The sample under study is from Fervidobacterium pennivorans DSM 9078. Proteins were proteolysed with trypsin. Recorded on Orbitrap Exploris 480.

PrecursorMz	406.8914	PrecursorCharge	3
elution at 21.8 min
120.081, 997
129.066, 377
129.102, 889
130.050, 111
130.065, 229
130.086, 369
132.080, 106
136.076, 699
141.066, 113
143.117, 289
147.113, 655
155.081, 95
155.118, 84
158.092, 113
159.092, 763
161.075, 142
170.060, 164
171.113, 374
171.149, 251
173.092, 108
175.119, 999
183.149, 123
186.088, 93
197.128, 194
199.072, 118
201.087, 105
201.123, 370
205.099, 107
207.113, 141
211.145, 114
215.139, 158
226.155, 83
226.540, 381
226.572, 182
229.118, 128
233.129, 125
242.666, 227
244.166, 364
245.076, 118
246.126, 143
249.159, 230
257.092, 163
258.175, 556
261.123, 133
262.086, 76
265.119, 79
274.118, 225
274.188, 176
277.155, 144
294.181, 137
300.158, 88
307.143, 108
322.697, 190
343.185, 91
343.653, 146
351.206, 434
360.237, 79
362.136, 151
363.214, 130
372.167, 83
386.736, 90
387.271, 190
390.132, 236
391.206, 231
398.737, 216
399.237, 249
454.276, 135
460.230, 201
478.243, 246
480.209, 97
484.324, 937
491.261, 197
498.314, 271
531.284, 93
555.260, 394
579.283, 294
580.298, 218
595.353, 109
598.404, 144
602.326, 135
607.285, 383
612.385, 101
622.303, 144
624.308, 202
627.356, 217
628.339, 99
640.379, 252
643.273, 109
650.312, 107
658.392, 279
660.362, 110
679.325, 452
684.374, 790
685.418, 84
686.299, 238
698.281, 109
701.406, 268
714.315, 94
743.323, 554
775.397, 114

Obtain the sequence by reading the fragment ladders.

Precursor m/z = 406.8914, charge = 3+, neutral mass = 1217.652 Da.

y-ion ladder, read starting at the C-terminus, from H2O plus a proton (19.018):
y1 175.119: +156.101 = R
y2 274.188: +99.069 = V
y3 387.271: +113.083 = L/I
y4 484.324: +97.053 = P
y5 612.385: +128.061 = Q
Final y -> MH+: 606.27 = a stretch that the mass alone does not identify

b ladder as read from the N-terminus, with a proton (1.007) as the base:
b(n) 391.206: +390.199 = a stretch that the mass alone does not identify
b(n) 478.243: +87.037 = S
b(n) 607.285: +129.042 = E

Putting the steps together: <gap 390.199>SEQPLVR. This is not a full sequence. I and L are not distinguished.

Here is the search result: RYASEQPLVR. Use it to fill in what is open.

RYA accounts for the 390.199 gap (calc. 390.202).
The whole peptide comes to 1217.652 Da, against 1217.652 measured.

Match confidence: 99%
Fragment assignments: 175.12 y1; 484.32 y4; 136.08 imm(Y); 607.29 b5; 478.24 b4; 391.21 b3; 242.67 y4++; 460.23 b4-H2O; 387.27 y3; 274.19 y2; 363.21 a3; 158.09 y1-NH3; 595.35 y5-NH3; 612.39 y5